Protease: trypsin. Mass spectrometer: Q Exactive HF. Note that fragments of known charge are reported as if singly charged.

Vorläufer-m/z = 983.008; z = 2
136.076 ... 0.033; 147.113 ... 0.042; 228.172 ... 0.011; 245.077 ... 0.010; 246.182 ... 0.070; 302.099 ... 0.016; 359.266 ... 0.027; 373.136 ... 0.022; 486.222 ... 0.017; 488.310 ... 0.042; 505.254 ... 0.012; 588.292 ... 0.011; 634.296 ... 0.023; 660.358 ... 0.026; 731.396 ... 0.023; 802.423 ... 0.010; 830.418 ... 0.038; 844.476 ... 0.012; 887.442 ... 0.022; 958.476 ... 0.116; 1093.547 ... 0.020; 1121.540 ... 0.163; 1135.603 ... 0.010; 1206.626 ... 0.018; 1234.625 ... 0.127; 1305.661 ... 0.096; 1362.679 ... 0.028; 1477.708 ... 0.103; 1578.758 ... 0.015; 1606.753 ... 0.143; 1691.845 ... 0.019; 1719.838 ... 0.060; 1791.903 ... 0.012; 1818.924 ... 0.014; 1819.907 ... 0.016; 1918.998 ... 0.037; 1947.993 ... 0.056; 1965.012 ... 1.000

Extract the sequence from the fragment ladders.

The precursor at m/z 983.008 with charge 2+ has a neutral mass of 1964.001 Da.

The y series is read from the C-terminus and starts from water plus a proton (19.018):
y1 147.113: +128.095 = K
y2 246.182: +99.069 = V
y3 359.266: +113.084 = L/I
y4 488.310: +129.044 = E
y6 660.358: +172.048 = a gap that could be D + G
y7 731.396: +71.038 = A
y8 844.476: +113.080 = L/I
y(n) 1135.603: +291.127 = a gap that could be Q + Y
Remaining mass between the last y ion and MH+: 829.41 = a gap, left open

Here is the b series, read from the N-terminus and starting from a proton (1.007):
b(n) 505.254: +504.247 = a gap, left open
b(n) 634.296: +129.042 = perhaps E
b(n) 830.418: +196.122 = a gap that could be P + V
b(n) 887.442: +57.024 = G
b(n) 958.476: +71.034 = A
b(n) 1121.540: +163.064 = Y
b(n) 1234.625: +113.085 = L/I
b(n) 1305.661: +71.036 = A
b(n) 1362.679: +57.018 = G
b(n) 1477.708: +115.029 = D
b(n) 1606.753: +129.045 = E
b(n) 1719.838: +113.085 = L/I
Remaining mass between the last b ion and MH+ - H2O: 227.16 = a gap that could be K + V

So far the sequence reads <504.247><129.042><196.122>GAYLAGDELVK, with masses in place of the unread parts. Leu and Ile weigh the same, so both are written L.

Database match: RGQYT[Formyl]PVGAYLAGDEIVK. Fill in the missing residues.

Gap 504.247 -> RGQY (504.244)
Gap 129.042 -> T[Formyl] (129.043)
Gap 196.122 -> PV (196.121)
The whole peptide comes to 1964.000 Da, against 1964.001 measured.

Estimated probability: 85%
Peak annotations: 136.076 -> Y immonium; 147.113 -> y1; 228.172 -> y2-18; 245.077 -> DE internal; 246.182 -> y2; 302.099 -> GDE internal; 359.266 -> y3; 373.136 -> AGDE internal; 488.310 -> y4; 505.254 -> b4; 634.296 -> b5; 660.358 -> y6; 731.396 -> y7; 802.423 -> a7; 830.418 -> b7; 844.476 -> y8; 887.442 -> b8; 958.476 -> b9; 1093.547 -> a10; 1121.540 -> b10; 1135.603 -> y11; 1206.626 -> a11; 1234.625 -> b11; 1305.661 -> b12; 1362.679 -> b13; 1477.708 -> b14; 1578.758 -> a15; 1606.753 -> b15; 1691.845 -> a16; 1719.838 -> b16; 1965.012 -> parent